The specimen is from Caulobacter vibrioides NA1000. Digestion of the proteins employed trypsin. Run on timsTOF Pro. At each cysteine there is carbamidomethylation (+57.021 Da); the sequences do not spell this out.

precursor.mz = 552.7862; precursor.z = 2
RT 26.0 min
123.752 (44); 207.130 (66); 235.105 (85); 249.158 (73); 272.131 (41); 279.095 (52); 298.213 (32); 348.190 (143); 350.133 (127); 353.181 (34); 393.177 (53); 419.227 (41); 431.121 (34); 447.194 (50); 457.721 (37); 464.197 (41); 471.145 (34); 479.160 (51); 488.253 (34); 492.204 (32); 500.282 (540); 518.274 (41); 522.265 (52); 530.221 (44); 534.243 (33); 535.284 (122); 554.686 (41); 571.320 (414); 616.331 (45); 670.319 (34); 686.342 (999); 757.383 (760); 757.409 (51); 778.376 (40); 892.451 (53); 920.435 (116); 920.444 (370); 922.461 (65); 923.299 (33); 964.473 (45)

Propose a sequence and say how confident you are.
ALYADAPIDR, probability 99%

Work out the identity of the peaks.
internal-YA (235.105); y2-H2O (272.131); b3 (348.190); internal-YAD (350.133); b4 (419.227); y4 (500.282); y5 (571.320); y6 (686.342); y7 (757.383); y8 (920.444)

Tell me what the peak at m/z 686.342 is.
m/z 686.342 is assigned as y6, that is, the last 6 residues (DAPIDR), charge 1+.

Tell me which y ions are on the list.
y4, y5, y6, y7 and y8.

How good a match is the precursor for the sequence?
The computed m/z is 552.7878; the error is therefore -3.0 ppm.

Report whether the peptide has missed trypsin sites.
No site was missed.